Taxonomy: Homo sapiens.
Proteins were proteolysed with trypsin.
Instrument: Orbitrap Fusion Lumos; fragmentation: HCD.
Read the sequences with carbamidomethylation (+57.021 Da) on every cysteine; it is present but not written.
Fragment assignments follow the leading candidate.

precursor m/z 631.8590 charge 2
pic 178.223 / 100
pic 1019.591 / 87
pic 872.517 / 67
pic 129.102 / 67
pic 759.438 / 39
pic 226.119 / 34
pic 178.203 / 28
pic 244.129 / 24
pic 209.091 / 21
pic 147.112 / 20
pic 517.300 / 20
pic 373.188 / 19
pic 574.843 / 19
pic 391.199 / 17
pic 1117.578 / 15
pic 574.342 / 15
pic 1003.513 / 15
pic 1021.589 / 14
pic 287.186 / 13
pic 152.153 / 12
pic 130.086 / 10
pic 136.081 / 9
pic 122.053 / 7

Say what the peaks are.
y1+ +K 147.112; y4+ +EQI 517.300; y5+ +K[GG] 759.438; y6+ +L 872.517; y7+ +F 1019.591; y8++ +K 574.342; b2+ +DK 244.129; b3+ +F 391.199; b7+ 1003.513; y1-H2O+ 129.102; y1-NH3+ 130.086; b2-H2O+ 226.119; b3-H2O+ 373.188; y8++ M+1 574.843

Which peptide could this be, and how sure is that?
DKFLK[GG]EQIK (99%)